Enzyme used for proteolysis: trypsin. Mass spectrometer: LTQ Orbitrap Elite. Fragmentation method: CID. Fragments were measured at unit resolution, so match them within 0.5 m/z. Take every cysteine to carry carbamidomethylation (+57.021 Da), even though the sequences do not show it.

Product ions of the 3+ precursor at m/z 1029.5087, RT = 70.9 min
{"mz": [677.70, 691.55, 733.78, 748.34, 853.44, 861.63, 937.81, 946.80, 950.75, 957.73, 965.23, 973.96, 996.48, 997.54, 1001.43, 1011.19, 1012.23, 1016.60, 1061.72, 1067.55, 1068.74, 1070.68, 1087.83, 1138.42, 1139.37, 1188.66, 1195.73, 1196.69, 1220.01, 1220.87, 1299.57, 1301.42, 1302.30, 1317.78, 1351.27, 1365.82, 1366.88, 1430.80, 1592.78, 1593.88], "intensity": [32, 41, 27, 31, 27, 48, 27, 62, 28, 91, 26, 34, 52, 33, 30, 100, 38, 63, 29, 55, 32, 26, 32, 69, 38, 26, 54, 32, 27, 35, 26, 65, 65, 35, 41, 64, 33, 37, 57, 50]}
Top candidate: TDK[+42.0106]VYYHHTGHIGGIK[+42.0106]QATFEEMIAR
Probability: 0.80
Alternatives: -
Neutral mass: 3085.504 Da
Assigned peaks:
691.55 b11++
748.34 y6
853.44 y15++
861.63 b15++
946.80 b16++
950.75 y17++
957.73 y24+++
996.48 y8
997.54 y8 isotope
1067.55 y9
1068.74 y9 isotope
1138.42 y20++
1195.73 y10
1196.69 y10 isotope
1220.01 y21++
1299.57 b22++
1301.42 y22++
1365.82 y11
1366.88 y11 isotope
1592.78 y14
1593.88 y14 isotope